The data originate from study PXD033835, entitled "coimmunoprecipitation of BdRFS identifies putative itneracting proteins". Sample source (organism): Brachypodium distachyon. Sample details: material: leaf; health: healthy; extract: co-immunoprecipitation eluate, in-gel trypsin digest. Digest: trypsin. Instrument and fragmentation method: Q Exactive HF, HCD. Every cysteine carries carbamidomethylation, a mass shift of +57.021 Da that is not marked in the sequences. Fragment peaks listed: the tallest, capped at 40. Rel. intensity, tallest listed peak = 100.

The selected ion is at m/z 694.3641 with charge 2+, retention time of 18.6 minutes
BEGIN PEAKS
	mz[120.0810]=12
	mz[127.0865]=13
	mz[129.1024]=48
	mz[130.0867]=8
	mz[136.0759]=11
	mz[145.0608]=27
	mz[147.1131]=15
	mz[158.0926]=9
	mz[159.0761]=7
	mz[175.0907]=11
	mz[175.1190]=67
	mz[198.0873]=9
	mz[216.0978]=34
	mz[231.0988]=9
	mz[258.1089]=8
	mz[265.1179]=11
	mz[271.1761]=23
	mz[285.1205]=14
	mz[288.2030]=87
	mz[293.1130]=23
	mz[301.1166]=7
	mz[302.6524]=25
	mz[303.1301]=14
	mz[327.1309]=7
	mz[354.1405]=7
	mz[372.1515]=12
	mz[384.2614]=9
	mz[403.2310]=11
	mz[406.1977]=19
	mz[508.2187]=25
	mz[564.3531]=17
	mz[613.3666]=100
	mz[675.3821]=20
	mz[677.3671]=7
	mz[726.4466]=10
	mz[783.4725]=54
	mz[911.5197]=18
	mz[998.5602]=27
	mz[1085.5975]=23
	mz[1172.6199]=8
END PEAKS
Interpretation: SGASSSQGLPIDLR
Probability: 99%
Modified residues: none; Chemical formula: C57H98N18O22; Bond coverage: 10 of 13; Protein match: enoyl-[acyl-carrier-protein] reductase (NADH) (LOC100824053, I1GXN7); Protein positions: 69-82; Organism: Brachypodium distachyon; Precursor neutral mass: 1386.714 Da; Specificity: one end was not made by the enzyme; Order taken from the database: S1-G2, S6-Q7, P10-I11
Ion assignments: 145.06 is b2 | 158.09 is y1-NH3 | 159.08 is internal-AS | 175.12 is y1 | 198.09 is b3-H2O | 216.10 is b3 | 271.18 is y2-NH3 | 285.12 is b4-H2O | 288.20 is y2 | 303.13 is b4 | 372.15 is b5-H2O | 403.23 is y3 | 613.37 is y5 | 726.45 is y6 | 783.47 is y7 | 998.56 is y9 | 1085.60 is y10 | 1172.62 is y11